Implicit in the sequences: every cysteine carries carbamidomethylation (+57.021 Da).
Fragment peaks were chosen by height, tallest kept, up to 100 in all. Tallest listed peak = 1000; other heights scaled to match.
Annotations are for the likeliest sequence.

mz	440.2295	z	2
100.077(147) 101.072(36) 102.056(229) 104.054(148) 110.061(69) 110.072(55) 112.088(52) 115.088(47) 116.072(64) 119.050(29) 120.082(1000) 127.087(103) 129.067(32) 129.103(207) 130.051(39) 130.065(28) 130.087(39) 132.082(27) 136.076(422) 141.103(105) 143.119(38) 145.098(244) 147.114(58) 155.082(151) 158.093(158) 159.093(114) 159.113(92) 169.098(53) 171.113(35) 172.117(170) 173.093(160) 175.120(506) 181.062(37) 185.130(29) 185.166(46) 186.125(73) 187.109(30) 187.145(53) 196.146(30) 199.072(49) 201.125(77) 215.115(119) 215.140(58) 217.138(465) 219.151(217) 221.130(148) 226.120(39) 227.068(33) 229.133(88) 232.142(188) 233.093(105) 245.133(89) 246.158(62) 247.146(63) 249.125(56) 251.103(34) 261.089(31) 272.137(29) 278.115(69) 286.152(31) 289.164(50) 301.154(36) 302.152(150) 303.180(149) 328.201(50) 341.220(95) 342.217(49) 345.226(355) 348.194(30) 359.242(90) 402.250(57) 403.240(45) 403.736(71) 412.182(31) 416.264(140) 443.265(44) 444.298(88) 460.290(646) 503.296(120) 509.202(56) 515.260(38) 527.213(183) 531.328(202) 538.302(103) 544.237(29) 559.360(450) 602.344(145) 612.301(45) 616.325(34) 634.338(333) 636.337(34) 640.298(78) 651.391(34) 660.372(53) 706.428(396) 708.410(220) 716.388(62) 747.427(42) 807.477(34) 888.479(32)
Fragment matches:
- 175.120: y1
- 246.158: y2
- 303.180: y3
- 416.264: y4
- 602.344: y5
- 716.388: y6
- 278.115: b2
- 158.093: y1-NH3
- 229.133: y2-NH3
- 286.152: y3-NH3
- 261.089: b2-NH3
- 112.088: Imm-R-NH3
- 136.076: Imm-Y
- 159.093: Imm-W
Best hit: YNWIGAR - confident
Mods: none; Calculated mass: 878.4399 Da; Precursor error: +5.2 ppm; Bonds covered: 6 of 6; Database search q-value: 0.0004; Source protein: Mim1p (MIM1, A0A1D8PSS3); Protein's organism: Candida albicans; Order not shown by the fragments: none
Probable co-eluting peptide: ATFVTLAR, charge 2, m/z 439.76; its peaks: b2 173.093, y3 359.242, y4 460.290, y5 559.360, y6 706.428, y7 807.477

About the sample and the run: This one is from Candida albicans. Sample details: material: isolated mitochondria; extract: FASP trypsin digest. Digestion was done with trypsin. Measured on LTQ Orbitrap Elite (HCD).